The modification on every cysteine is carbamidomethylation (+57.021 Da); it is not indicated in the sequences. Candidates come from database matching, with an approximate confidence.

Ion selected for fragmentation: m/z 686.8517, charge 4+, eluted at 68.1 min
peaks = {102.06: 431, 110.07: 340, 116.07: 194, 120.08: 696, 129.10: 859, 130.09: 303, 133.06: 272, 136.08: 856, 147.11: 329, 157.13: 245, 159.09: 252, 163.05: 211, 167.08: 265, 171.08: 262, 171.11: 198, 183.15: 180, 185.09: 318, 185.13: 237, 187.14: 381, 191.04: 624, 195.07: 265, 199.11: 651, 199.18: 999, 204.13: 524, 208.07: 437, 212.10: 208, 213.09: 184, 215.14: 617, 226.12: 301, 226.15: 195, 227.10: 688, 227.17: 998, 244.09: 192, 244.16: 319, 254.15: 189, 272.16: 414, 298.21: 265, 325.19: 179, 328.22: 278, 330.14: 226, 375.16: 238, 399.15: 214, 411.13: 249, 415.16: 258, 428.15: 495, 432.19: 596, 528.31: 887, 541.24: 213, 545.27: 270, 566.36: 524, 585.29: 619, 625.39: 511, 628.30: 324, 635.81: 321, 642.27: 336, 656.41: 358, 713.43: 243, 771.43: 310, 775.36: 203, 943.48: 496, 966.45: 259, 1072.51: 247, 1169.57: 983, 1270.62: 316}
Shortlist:
1) [+26.0157]-QGYGLTETTSAILITPEGDDKPGAVGK: 90%
Mods: an acetaldehyde adduct on the N-terminus
Error: -5.1 ppm
Bond coverage: 14 of 26
Ions assigned: 147.11 -> y1; 204.13 -> y2; 528.31 -> y6; 656.41 -> y7; 771.43 -> y8; 943.48 -> y10; 1072.51 -> y11; 1169.57 -> y12; 585.29 -> y12 2+; 1270.62 -> y13; 635.81 -> y13 2+; 212.10 -> b2; 375.16 -> b3; 432.19 -> b4; 545.27 -> b5; 775.36 -> b7; 129.10 -> y1-H2O; 130.09 -> y1-NH3; 195.07 -> b2-NH3; 415.16 -> b4-NH3; 628.30 -> b6-H2O; 226.12 -> internal PGA; 254.15 -> internal GLT-H2O; 272.16 -> internal GLT; 298.21 -> internal AIL; 325.19 -> internal PGAV; 328.22 -> internal LIT; 399.15 -> internal PEGD; 642.27 -> internal PEGDDK; 102.06 -> immonium E; 136.08 -> immonium Y

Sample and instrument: The protease here was trypsin. Spectra from Q Exactive, fragmentation method HCD.